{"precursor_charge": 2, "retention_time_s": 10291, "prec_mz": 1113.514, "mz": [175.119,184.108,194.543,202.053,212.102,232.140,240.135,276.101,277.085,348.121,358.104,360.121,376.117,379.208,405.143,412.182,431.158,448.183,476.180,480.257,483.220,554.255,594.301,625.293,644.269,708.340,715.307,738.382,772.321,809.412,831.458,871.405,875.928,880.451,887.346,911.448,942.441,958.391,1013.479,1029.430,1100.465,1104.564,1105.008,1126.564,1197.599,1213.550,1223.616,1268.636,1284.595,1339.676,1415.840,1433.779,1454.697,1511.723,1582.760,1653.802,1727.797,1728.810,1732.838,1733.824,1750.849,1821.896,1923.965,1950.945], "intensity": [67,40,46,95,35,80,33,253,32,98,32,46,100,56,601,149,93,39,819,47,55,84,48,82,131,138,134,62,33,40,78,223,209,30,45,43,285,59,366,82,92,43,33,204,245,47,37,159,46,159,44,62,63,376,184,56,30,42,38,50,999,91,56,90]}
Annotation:
m/z 175.119: y1
m/z 212.102: b2-CH4SO
m/z 232.140: y2
m/z 240.135: int APA
m/z 276.101: b2
m/z 277.085: int M(+15.99)E
m/z 348.121: int M(+15.99)EA
m/z 379.208: y3
m/z 405.143: b3
m/z 412.182: b4-CH4SO
m/z 448.183: a4
m/z 476.180: b4
m/z 480.257: y4
m/z 483.220: int PAAGDA
m/z 594.301: y5
m/z 644.269: b6
m/z 708.340: y6
m/z 715.307: b7
m/z 772.321: b8
m/z 871.405: y7
m/z 875.928: y18^2
m/z 911.448: y19^2
m/z 942.441: y8
m/z 958.391: b10
m/z 1013.479: y9
m/z 1029.430: b11
m/z 1100.465: b12
m/z 1105.008: parent-NH3^2
m/z 1126.564: y10
m/z 1197.599: y11
m/z 1213.550: b13
m/z 1268.636: y12
m/z 1284.595: b14
m/z 1339.676: y13
m/z 1454.697: y14
m/z 1511.723: y15
m/z 1582.760: y16
m/z 1653.802: y17
m/z 1732.838: y18-H2O
m/z 1733.824: y18-NH3
m/z 1750.849: y18
m/z 1821.896: y19
Possible peptides:
1) (+57.02)-AM(+15.99)EAPAAGDAAALAAYNNTFGR 90%
Matched intensity: 85%; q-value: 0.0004

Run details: Sample conditions: organism: Synechococcus; treatment: cyanophage infection. Proteins were cut into peptides with trypsin. Acquisition: HCD on Q Exactive.